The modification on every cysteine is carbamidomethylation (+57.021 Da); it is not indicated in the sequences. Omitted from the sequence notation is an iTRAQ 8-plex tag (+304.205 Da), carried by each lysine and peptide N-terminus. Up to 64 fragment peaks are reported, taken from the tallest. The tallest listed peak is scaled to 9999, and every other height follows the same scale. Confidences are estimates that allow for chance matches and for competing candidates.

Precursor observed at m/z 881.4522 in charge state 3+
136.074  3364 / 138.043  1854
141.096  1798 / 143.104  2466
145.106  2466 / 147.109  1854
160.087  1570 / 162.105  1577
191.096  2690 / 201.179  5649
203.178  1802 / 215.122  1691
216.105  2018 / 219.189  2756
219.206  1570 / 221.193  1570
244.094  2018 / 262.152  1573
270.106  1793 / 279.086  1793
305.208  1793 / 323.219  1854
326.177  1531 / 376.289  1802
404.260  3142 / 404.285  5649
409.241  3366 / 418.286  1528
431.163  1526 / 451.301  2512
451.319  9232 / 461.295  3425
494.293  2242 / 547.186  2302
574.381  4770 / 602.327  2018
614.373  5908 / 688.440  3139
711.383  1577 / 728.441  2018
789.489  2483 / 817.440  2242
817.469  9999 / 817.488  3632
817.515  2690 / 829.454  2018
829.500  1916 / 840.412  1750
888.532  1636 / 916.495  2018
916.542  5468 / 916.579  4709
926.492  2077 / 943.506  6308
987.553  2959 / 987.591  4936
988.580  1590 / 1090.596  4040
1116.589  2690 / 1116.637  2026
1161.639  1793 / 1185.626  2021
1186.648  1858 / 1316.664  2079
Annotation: 136.07 [immonium Y], 244.09 [int. NE], 279.09 [int. MM[Oxidation]], 376.29 [a1], 404.29 [b1], 451.32 [y1], 461.30 [b2], 574.38 [b3], 614.37 [y2], 688.44 [b4], 817.47 [b5], 916.54 [b6], 926.49 [y5-NH3], 943.51 [y5], 987.59 [b7], 1090.60 [y6], 1116.64 [b8], 1161.64 [y7], 1185.63 [b9-H2O], 1186.65 [b9-NH3], 1316.66 [b10-H2O]
Best hit: VGINEVAESMM[Oxidation]AFNTNYK
How sure: low, 55%
Alternatives: VGINEVAESM[Oxidation]MAFNTNYK (low, 45%)
Observed mass: 2641.335 Da

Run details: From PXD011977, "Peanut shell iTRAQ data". This one is from Arachis hypogaea. The proteins had been digested by trypsin. Mass spectrometer: TripleTOF 5600.